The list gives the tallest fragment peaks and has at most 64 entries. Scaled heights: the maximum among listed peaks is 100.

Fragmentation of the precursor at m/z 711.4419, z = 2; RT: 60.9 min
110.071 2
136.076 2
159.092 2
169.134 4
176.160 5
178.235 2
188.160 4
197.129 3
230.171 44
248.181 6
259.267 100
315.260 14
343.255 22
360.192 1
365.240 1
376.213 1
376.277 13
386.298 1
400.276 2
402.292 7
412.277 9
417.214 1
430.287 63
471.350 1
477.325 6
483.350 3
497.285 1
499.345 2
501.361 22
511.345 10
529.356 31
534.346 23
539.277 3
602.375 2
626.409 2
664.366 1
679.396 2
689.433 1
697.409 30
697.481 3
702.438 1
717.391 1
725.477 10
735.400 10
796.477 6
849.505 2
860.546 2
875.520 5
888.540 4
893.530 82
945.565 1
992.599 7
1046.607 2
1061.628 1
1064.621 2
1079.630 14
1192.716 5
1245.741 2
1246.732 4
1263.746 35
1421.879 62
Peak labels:
- 136.076: immonium Y
- 169.134: internal VP-28
- 197.129: internal VP
- 230.171: tag ion
- 315.260: a1
- 343.255: b1
- 360.192: internal PVY
- 376.277: y1
- 402.292: a2
- 412.277: b2-18
- 417.214: internal PVYG
- 430.287: b2
- 477.325: y2
- 501.361: a3
- 511.345: b3-18
- 529.356: b3
- 534.346: y3
- 626.409: b4
- 679.396: y4-18
- 697.409: y4
- 697.481: a5
- 702.438: p-18^2
- 725.477: b5
- 796.477: y5
- 860.546: a6
- 875.520: y6-18
- 888.540: b6
- 893.530: y6
- 945.565: b7
- 992.599: y7
- 1046.607: b8
- 1061.628: y8-18
- 1079.630: y8
- 1421.879: p
ID: [TMT6plex]-LSVPVYGTK[TMT6plex] (confidence 0.99)
Modified residues: a TMT 6/10/11-plex tag on the N-terminus and a TMT 6/10/11-plex tag on K9 | Calculated monoisotopic mass: 1420.8695 Da | Error: -0.2 ppm | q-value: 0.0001 | From protein: Ribonuclease J2 (rnjB, O31760) | Location: 90-98 | Observed mass: 1420.869 Da | Order not fixed by the main ion series: none

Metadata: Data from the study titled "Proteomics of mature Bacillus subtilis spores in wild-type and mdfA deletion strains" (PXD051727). The sample material stems from Bacillus subtilis PY79. Digestion: trypsin. Note that the instrument was Orbitrap Fusion.